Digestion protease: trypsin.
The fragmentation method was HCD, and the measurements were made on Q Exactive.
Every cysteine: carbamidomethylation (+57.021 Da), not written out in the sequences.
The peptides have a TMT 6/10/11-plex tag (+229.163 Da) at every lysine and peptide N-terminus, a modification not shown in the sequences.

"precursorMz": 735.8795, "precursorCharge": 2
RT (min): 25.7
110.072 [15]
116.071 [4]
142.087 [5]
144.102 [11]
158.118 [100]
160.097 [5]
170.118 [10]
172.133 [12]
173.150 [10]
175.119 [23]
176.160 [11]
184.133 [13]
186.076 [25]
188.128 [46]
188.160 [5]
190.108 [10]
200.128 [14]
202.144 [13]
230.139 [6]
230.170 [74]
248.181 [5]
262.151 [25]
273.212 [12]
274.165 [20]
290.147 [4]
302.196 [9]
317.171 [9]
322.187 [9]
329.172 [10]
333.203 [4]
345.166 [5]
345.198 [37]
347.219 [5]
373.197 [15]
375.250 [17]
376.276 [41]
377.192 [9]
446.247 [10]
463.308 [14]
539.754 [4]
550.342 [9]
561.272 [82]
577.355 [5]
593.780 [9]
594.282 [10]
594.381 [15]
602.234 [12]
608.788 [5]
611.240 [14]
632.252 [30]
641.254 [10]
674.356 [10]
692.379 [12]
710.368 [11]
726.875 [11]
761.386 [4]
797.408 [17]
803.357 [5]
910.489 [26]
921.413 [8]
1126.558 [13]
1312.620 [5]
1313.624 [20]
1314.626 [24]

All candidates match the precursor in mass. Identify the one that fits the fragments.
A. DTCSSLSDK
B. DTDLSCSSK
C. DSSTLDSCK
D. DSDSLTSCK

B, sequence DTDLSCSSK.

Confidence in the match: firm
Fragment matches: 230.170 is tag ion; 345.198 is b1; 376.276 is y1; 446.247 is b2; 463.308 is y2; 550.342 is y3; 561.272 is b3; 674.356 is b4; 710.368 is y4; 726.875 is precursor-H2O²⁺; 761.386 is b5; 797.408 is y5; 910.489 is y6; 921.413 is b6; 1126.558 is y8